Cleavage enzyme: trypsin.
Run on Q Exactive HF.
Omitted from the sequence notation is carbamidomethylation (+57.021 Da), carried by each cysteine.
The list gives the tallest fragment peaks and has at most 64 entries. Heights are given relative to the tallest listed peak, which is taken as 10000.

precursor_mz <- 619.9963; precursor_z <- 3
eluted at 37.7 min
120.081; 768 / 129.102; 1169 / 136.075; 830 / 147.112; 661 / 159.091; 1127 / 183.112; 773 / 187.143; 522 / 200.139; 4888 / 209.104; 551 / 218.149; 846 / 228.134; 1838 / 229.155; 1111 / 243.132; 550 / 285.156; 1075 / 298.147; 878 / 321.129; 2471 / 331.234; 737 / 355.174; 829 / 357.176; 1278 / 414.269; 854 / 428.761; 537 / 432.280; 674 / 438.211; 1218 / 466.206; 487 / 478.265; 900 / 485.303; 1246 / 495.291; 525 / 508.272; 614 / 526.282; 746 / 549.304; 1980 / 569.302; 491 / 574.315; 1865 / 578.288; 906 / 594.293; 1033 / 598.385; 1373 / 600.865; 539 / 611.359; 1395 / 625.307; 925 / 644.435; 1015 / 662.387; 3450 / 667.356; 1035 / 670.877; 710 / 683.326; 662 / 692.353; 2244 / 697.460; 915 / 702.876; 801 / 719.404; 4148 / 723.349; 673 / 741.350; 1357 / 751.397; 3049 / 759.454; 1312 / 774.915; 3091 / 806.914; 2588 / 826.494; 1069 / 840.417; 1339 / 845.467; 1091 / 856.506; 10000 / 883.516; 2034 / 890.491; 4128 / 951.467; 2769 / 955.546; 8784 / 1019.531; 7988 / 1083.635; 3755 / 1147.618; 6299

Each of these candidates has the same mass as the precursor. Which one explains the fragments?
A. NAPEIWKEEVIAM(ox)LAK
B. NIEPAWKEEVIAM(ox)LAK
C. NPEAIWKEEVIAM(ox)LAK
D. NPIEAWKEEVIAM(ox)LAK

It's B: NIEPAWKEEVIAM(ox)LAK. Matched b and y ions stand at 11 for A, 15 for B, 11 for C and 12 for D.

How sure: 99%
Marked peaks: 129.10 y1-H2O, 147.11 y1, 159.09 imm. W, 200.14 a2, 218.15 y2, 228.13 b2, 243.13 internal-IE, 331.23 y3, 355.17 internal-PAW, 357.18 b3, 414.27 y4-CH4SO, 478.27 y4, 485.30 y5-CH4SO, 549.30 y5, 574.32 y10^2+, 598.39 y6-CH4SO, 662.39 y6, 667.36 y11^2+, 670.88 y12-CH4SO^2+, 697.46 y7-CH4SO, 702.88 y12^2+, 719.40 y13-CH4SO^2+, 741.35 internal-PAWKEE, 751.40 y13^2+, 806.91 y14-H2O^2+, 826.49 y8-CH4SO, 890.49 y8, 951.47 b8-NH3, 1019.53 y9, 1083.64 y10-CH4SO, 1147.62 y10